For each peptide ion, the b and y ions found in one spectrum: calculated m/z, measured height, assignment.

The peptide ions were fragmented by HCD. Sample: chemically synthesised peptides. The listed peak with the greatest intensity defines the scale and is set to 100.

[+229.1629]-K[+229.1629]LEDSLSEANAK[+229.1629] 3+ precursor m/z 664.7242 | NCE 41
mz:294.218 i:9 label:b1^2+
mz:350.760 i:4 label:b2^2+
mz:376.276 i:33 label:y1
mz:415.281 i:14 label:b3^2+
mz:447.313 i:28 label:y2
mz:472.794 i:100 label:b4^2+
mz:516.310 i:42 label:b5^2+
mz:561.356 i:25 label:y3
mz:572.853 i:17 label:b6^2+
mz:587.428 i:10 label:b1
mz:616.369 i:16 label:b7^2+
mz:632.393 i:23 label:y4
mz:680.890 i:14 label:b8^2+
mz:700.512 i:3 label:b2
mz:716.408 i:5 label:b9^2+
mz:761.435 i:8 label:y5
mz:773.430 i:3 label:b10^2+
mz:829.555 i:2 label:b3
mz:848.468 i:15 label:y6
mz:944.582 i:13 label:b4
mz:961.552 i:4 label:y7
mz:1031.614 i:7 label:b5
mz:1048.584 i:5 label:y8
mz:1144.698 i:2 label:b6
mz:1163.611 i:2 label:y9
mz:1231.730 i:1 label:b7
mz:1292.653 i:1 label:y10
mz:1360.772 i:3 label:b8
mz:1405.737 i:1 label:y11
mz:1431.810 i:1 label:b9

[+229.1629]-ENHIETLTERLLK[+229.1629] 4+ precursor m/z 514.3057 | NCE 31
mz:305.661 i:37 label:b3^2+
mz:359.213 i:3 label:b1
mz:362.203 i:11 label:b4^2+
mz:376.276 i:5 label:y1
mz:379.776 i:3 label:y4^2+
mz:426.724 i:12 label:b5^2+
mz:444.297 i:1 label:y5^2+
mz:473.256 i:14 label:b2
mz:477.248 i:3 label:b6^2+
mz:484.926 i:2 label:b10^3+
mz:489.360 i:3 label:y2
mz:494.821 i:8 label:y6^2+
mz:527.989 i:2 label:y11^3+
mz:551.363 i:9 label:y7^2+
mz:566.003 i:3 label:y12^3+
mz:601.887 i:40 label:y8^2+
mz:610.315 i:40 label:b3
mz:666.408 i:100 label:y9^2+
mz:722.950 i:19 label:y10^2+

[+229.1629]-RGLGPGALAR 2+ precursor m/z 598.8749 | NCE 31
mz:175.119 i:100 label:y1
mz:386.271 i:26 label:b1
mz:419.758 i:9 label:b7^2+
mz:476.301 i:19 label:b8^2+
mz:511.819 i:28 label:b9^2+
mz:584.352 i:7 label:y6
mz:613.398 i:8 label:b4
mz:641.373 i:9 label:y7
mz:754.457 i:9 label:y8
mz:811.478 i:83 label:y9
mz:838.510 i:9 label:b7
mz:951.594 i:15 label:b8
mz:1022.631 i:72 label:b9

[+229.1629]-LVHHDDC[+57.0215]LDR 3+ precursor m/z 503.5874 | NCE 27
mz:175.119 i:24 label:y1
mz:290.194 i:7 label:b3^2+
mz:343.254 i:3 label:b1
mz:358.724 i:17 label:b4^2+
mz:416.237 i:35 label:b5^2+
mz:442.323 i:17 label:b2
mz:465.690 i:100 label:y7^2+
mz:473.751 i:12 label:b6^2+
mz:534.220 i:3 label:y8^2+
mz:553.766 i:6 label:b7^2+
mz:563.261 i:11 label:y4
mz:579.382 i:69 label:b3
mz:610.308 i:3 label:b8^2+
mz:667.822 i:31 label:b9^2+
mz:678.288 i:20 label:y5
mz:793.315 i:48 label:y6
mz:930.373 i:7 label:y7

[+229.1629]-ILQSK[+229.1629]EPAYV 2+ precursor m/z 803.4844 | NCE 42
mz:281.150 i:14 label:y2
mz:343.254 i:100 label:b1
mz:352.187 i:1 label:y3
mz:449.239 i:7 label:y4
mz:456.338 i:49 label:b2
mz:514.847 i:20 label:b5^2+
mz:579.368 i:43 label:b6^2+
mz:584.397 i:39 label:b3
mz:627.895 i:20 label:b7^2+
mz:663.413 i:19 label:b8^2+
mz:671.429 i:18 label:b4
mz:744.945 i:4 label:b9^2+
mz:935.540 i:4 label:y6
mz:1022.572 i:7 label:y7
mz:1028.687 i:3 label:b5
mz:1150.631 i:4 label:y8
mz:1157.729 i:2 label:b6
mz:1263.715 i:5 label:y9